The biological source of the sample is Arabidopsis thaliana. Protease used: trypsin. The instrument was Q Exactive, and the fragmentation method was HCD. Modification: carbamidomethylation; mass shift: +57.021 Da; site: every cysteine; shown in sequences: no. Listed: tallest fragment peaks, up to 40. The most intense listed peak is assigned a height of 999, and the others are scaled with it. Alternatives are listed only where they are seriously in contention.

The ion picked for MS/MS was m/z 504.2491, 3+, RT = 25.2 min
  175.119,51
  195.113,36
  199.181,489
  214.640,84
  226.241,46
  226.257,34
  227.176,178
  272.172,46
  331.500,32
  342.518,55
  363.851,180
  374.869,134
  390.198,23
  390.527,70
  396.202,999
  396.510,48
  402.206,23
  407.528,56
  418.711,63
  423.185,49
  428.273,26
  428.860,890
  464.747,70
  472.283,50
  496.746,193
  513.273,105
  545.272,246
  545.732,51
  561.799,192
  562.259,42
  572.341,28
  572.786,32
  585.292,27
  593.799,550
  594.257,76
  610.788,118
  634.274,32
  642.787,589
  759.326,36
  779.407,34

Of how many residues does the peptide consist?
The peptide has 12 residues.

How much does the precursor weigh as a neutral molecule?
Applying (m/z − 1.00728) × 3 yields 1509.725 Da.

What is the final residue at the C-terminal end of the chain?
Residue: arginine (R).

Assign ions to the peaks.
- 175.119: y1
- 195.113: internal-PP
- 199.181: a2
- 214.640: y3++
- 227.176: b2
- 396.510: y9+++
- 428.273: y3
- 428.860: y10+++
- 496.746: y8-H3PO4++
- 545.272: y9-H3PO4++
- 545.732: y8++
- 562.259: y9-CH4SO++
- 593.799: y10-H3PO4++
- 594.257: y9++
- 610.788: y10-CH4SO++
- 634.274: y10-NH3++
- 642.787: y10++
- 779.407: b7

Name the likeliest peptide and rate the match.
LLPPPM(+15.99)NHS(+79.97)PRR
Assignment confidence: near certain, 99%